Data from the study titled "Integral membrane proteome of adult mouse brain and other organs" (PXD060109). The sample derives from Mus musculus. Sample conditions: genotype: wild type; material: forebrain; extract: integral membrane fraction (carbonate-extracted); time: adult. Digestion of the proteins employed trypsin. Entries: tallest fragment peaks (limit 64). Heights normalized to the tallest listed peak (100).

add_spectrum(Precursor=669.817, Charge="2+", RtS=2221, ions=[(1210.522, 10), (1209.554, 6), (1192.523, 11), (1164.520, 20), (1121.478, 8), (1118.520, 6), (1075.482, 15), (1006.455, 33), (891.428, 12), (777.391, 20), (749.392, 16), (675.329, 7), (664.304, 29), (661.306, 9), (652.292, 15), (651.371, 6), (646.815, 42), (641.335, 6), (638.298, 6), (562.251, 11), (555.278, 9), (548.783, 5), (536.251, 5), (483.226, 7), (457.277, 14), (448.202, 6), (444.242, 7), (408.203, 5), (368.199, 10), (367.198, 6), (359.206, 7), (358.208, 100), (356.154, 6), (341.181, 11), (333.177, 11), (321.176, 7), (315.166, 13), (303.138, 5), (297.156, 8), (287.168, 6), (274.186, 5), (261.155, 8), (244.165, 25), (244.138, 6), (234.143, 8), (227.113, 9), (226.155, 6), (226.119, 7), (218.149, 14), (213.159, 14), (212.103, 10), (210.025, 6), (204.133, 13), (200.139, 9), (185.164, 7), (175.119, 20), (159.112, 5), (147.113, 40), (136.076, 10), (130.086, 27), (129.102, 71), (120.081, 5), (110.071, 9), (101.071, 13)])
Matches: {"SREYQLNDS[Formyl]AK": "very likely, 90%"}
Modifications: formylation on S9 | Molecular formula: C55H87N17O22 | Monoisotopic mass: 1337.6212 Da | Bonds covered: 8 of 10 | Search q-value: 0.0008 | From protein: Guanine nucleotide-binding protein G(o) subunit alpha (Gnao1, P18872) | Species: Mus musculus | Precursor neutral mass: 1337.619 Da | Residues whose order the peaks leave open: S1-R2, E3-Y4
What each peak is:
101.071 imm. Q
129.102 y1-H2O
130.086 y1-NH3
136.076 imm. Y
147.113 y1
200.139 y2-H2O
218.149 y2
227.113 b2-NH3
244.138 b2
315.166 y3-H2O
333.177 y3
356.154 b3-NH3
448.202 y4
536.251 b4
562.251 y5
661.306 precursor-NH3^2
664.304 b5
675.329 y6
749.392 a6
777.391 b6
891.428 b7
1006.455 b8
1121.478 b9
1164.520 a10
1192.523 b10